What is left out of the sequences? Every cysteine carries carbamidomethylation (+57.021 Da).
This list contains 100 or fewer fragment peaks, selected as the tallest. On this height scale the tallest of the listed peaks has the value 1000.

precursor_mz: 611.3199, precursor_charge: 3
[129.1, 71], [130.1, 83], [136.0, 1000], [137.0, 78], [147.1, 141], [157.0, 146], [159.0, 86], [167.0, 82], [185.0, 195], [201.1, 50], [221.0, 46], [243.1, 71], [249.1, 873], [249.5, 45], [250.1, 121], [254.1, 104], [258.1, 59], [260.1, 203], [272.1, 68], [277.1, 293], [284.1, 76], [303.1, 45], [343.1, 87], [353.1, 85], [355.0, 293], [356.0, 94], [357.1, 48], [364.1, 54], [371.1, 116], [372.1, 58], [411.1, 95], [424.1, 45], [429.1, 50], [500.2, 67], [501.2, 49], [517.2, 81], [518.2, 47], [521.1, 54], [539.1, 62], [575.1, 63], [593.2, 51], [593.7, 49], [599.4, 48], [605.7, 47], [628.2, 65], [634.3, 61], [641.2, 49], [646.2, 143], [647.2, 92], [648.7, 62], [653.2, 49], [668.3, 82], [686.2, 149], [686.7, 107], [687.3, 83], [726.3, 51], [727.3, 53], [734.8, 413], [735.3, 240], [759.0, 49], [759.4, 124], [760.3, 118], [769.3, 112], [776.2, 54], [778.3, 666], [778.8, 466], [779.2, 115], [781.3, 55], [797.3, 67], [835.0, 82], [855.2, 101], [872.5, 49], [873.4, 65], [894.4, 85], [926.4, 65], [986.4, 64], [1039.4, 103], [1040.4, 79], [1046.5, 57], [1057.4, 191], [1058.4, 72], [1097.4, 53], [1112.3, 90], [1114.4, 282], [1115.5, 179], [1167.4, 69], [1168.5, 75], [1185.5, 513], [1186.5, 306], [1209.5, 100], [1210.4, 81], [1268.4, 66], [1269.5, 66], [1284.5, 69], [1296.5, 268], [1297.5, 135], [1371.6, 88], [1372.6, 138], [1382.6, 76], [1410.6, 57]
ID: YLSPSVAGYLIEQELK, carrying a sodium ion in place of a proton (+21.982 Da) at an undetermined site
Confidence: probable, 90%
Measured neutral mass: 1830.938 Da
Fragment ions: 136.0 -> imm(Y), 147.1 -> y1, 243.1 -> y2-NH3, 249.1 -> a2, 260.1 -> y2, 277.1 -> b2, 364.1 -> b3, 411.1 -> y3, 517.2 -> b10-H2O++, 539.1 -> y4, 593.2 -> y10++, 668.3 -> y5, 686.2 -> y12++, 734.8 -> y13++, 769.3 -> y14-H2O++, 778.3 -> y14++, 781.3 -> y6, 835.0 -> y15++, 894.4 -> y7, 1057.4 -> y8, 1058.4 -> y8 isotope, 1097.4 -> y9-NH3, 1114.4 -> y9, 1115.5 -> y9 isotope, 1168.5 -> y10-NH3, 1185.5 -> y10, 1186.5 -> y10 isotope, 1284.5 -> y11, 1371.6 -> y12

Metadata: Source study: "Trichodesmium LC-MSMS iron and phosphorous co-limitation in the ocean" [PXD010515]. Organism of origin: Trichodesmium erythraeum IMS101. Recorded for this sample: strain: IMS101. Peptides were produced with trypsin as the protease. The instrument was Orbitrap Fusion. Low-resolution MS/MS; allow 0.5 m/z on fragment masses.